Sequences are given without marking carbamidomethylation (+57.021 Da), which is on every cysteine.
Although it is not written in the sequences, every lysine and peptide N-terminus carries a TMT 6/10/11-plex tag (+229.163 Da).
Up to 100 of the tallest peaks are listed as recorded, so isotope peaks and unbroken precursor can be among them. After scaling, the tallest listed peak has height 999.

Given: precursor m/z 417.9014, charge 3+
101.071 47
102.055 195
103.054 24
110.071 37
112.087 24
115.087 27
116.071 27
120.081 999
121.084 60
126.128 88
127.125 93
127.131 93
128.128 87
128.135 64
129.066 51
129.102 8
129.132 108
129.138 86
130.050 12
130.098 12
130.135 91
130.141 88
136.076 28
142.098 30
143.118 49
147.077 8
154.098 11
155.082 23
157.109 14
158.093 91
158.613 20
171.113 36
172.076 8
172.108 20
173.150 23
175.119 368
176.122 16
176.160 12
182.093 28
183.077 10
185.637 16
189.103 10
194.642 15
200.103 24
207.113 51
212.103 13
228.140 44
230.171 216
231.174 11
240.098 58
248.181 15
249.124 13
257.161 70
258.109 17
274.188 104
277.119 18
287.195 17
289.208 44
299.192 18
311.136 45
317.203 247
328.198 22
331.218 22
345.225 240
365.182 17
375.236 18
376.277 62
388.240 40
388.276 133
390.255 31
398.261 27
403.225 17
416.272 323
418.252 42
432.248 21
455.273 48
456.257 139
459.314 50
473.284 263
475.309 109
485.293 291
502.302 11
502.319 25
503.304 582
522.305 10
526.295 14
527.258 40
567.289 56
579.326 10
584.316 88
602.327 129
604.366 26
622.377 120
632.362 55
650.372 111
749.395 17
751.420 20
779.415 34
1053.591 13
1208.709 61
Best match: SVSFEQAVR [confident]
PTMs: only the fixed ones; Chemical formula: C52[13C]4H91N14[15N]O17; Monoisotopic mass: 1250.6822 Da; Explained intensity: 84%; Bond coverage: 8 of 8; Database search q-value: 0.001; Protein match: KRR1 small subunit processome component homolog (KRR1, Q13601); Location: 126-134; Taxon: Homo sapiens; Observed mass: 1250.682 Da
Explained peaks: 175.119: y1+ +R, 274.188: y2+ +V, 345.225: y3+ +A, 473.284: y4+ +Q, 602.327: y5+ +E, 749.395: y6+ +F, 317.203: b1+ +S, 416.272: b2+ +V, 503.304: b3+ +S, 650.372: b4+ +F, 779.415: b5+ +E, 157.109: y1-H2O+, 158.093: y1-NH3+, 257.161: y2-NH3+, 328.198: y3-NH3+, 455.273: y4-H2O+, 456.257: y4-NH3+, 584.316: y5-H2O+, 398.261: b2-H2O+, 485.293: b3-H2O+, 632.362: b4-H2O+, 289.208: a1+, 388.276: a2+, 475.309: a3+, 622.377: a4+, 751.420: a5+, 143.118: internal-AV-CO, 171.113: internal-AV, 172.108: internal-QA-CO, 200.103: internal-QA, 240.098: internal-EQ-H2O, 249.124: internal-FE-CO, 258.109: internal-EQ, 277.119: internal-FE, 101.071: immonium Q, 102.055: immonium E, 112.087: immonium R-NH3, 120.081: immonium F, 230.171: intact tag, 126.128: reporter ion, 127.125: reporter ion, 127.131: reporter ion, 128.128: reporter ion, 128.135: reporter ion, 129.132: reporter ion, 129.138: reporter ion, 130.135: reporter ion, 130.141: reporter ion, 121.084: immonium F isotope, 176.122: y1+ isotope, 231.174: intact tag isotope

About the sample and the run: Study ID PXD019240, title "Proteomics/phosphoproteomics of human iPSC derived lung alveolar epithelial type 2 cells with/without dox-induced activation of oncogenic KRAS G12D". Sample source (organism): Homo sapiens. Human iPSC-derived alveolar epithelial type 2 cells (iAEC2s) engineered with a doxycycline-inducible oncogenic KRAS G12D cassette were used to model the earliest events of lung adenocarcinoma initiation. Dox-exposed and vehicle-exposed cells were compared by TMT-labelled deep proteomics and phosphoproteomics; all eight samples were pooled in one TMT set, so every run holds both conditions. Conditions of this sample: strain: iPSC line with NKX2-1 GFP and SFTPC tdTomato reporters; material: iPSC-derived alveolar epithelial type 2 cells; genotype: doxycycline-inducible KRAS G12D in AAVS1; extract: whole proteome; tmt mix: doxycycline vs vehicle. The protein sample was treated with trypsin for digestion. Instrument of acquisition: Q Exactive HF-X. Processing: isotope clusters collapsed and converted to charge 1; other peaks left as measured.